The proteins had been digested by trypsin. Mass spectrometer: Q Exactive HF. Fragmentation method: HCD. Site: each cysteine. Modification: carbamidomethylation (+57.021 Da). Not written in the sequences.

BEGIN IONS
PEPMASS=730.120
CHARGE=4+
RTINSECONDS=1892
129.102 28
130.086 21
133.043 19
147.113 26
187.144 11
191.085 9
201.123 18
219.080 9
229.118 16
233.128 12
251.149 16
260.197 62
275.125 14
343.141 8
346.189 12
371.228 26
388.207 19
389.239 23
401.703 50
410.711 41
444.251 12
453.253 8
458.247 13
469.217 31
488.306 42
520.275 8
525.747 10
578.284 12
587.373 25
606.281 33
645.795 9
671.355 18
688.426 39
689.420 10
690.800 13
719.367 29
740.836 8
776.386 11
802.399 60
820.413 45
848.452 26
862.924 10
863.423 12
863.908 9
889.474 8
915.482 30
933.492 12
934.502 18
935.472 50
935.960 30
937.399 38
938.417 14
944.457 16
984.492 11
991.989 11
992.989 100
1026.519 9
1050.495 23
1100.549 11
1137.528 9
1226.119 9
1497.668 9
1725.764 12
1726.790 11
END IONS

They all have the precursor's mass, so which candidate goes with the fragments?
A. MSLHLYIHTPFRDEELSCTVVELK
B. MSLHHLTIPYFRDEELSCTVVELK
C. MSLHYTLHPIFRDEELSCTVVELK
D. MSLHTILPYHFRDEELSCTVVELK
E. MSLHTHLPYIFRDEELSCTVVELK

The answer is B.

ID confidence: 99%
Marked peaks:
m/z 129.102: y1-H2O
m/z 130.086: y1-NH3
m/z 133.043: imm(C(cam))
m/z 147.113: y1
m/z 191.085: a2
m/z 201.123: SL internal
m/z 219.080: b2
m/z 229.118: VE internal
m/z 251.149: LH internal
m/z 260.197: y2
m/z 275.125: HH internal
m/z 371.228: y3-H2O
m/z 388.207: LHH internal
m/z 389.239: y3
m/z 401.703: b7-H2O²⁺
m/z 410.711: b7²⁺
m/z 458.247: b8-H2O²⁺
m/z 469.217: b4
m/z 488.306: y4
m/z 578.284: a5
m/z 587.373: y5
m/z 606.281: b5
m/z 688.426: y6
m/z 719.367: b6
m/z 802.399: b7-H2O
m/z 820.413: b7
m/z 848.452: y7
m/z 862.924: y14²⁺
m/z 863.423: y14²⁺ M+1
m/z 915.482: b8-H2O
m/z 933.492: b8
m/z 935.472: y8
m/z 935.960: y15-NH3²⁺
m/z 944.457: y15²⁺
m/z 991.989: b16²⁺
m/z 992.989: y16²⁺
m/z 1026.519: b17-H2O²⁺